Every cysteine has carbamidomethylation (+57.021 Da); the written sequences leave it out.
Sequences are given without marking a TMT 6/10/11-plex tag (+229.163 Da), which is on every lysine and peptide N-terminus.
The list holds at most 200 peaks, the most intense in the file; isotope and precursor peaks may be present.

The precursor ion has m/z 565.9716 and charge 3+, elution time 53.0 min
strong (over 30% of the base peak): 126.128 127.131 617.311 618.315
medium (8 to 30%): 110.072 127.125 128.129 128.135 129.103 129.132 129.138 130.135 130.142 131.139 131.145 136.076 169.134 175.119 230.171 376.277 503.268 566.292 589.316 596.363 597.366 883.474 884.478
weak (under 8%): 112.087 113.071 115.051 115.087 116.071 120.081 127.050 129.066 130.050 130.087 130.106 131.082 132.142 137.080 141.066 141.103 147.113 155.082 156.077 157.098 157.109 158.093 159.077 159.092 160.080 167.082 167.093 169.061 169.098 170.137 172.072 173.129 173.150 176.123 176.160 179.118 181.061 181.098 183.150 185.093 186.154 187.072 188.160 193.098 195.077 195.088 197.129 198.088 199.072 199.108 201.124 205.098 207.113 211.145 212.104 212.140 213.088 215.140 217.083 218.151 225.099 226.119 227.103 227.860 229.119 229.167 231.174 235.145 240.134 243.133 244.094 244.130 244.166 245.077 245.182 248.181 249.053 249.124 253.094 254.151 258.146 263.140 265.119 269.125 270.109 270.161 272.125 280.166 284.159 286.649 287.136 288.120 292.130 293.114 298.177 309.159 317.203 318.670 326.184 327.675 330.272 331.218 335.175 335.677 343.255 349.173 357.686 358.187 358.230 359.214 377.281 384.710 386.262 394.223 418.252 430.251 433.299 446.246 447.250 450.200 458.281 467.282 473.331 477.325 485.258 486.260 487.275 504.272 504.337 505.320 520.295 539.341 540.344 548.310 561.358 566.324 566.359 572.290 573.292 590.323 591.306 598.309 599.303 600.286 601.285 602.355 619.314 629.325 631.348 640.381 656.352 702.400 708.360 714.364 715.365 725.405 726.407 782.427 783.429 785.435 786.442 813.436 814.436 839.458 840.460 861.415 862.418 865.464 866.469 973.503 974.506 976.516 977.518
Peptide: SEGNPVTGEGYK
Reliability: secure
Formula: C68[13C]8H120N16[15N]2O25
Error: +2.9 ppm
Share of listed intensity explained: 72%
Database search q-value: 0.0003
Observed mass: 1694.893 Da
Residues the ladder does not order: none
What each peak is:
126.128 → reporter ion
127.125 → reporter ion
127.131 → reporter ion
128.129 → reporter ion
128.135 → reporter ion
129.132 → reporter ion
129.138 → reporter ion
130.135 → reporter ion
130.142 → reporter ion
131.082 → int(TG-CO)
131.139 → reporter ion
131.145 → reporter ion
132.142 → reporter ion iso1
136.076 → imm. Y
137.080 → imm. Y iso1
141.066 → int(TG-H2O)
159.077 → int(TG)
160.080 → int(TG) iso1
169.061 → int(EG-H2O)
169.134 → int(PV-CO)
170.137 → int(PV-CO) iso1
172.072 → int(GN)
173.129 → int(VT-CO)
187.072 → int(EG)
197.129 → int(PV)
201.124 → int(VT)
212.104 → int(NP)
230.171 → intact tag
231.174 → intact tag iso1
240.134 → int(VTG-H2O)
244.094 → int(GEG)
258.146 → int(VTG)
269.125 → int(GNP)
270.109 → int(TGE-H2O)
280.166 → int(PVT-H2O)
288.120 → int(TGE)
298.177 → int(PVT)
317.203 → b1
376.277 → y1
377.281 → y1 iso1
418.252 → a2
446.246 → b2
447.250 → b2 iso1
485.258 → b3-H2O
486.260 → b3-H2O iso1
503.268 → b3
504.272 → b3 iso1
539.341 → y2
540.344 → y2 iso1
589.316 → a4
590.323 → a4 iso1
596.363 → y3
597.366 → y3 iso1
599.303 → b4-H2O
600.286 → b4-NH3
601.285 → b4-NH3 iso1
617.311 → b4
618.315 → b4 iso1
619.314 → b4 iso2
714.364 → b5
715.365 → b5 iso1
725.405 → y4
726.407 → y4 iso1
782.427 → y5
783.429 → y5 iso1
785.435 → a6
786.442 → a6 iso1
813.436 → b6
814.436 → b6 iso1
865.464 → y6-H2O
883.474 → y6
884.478 → y6 iso1

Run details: The sample was sourced from Drosophila melanogaster. The sample: extract: iPOND streptavidin pull-down of EdU-labelled nascent chromatin; multiplexed conditions: EdU pulse and thymidine chase replicates. The digestion used trypsin. Acquired with HCD fragmentation.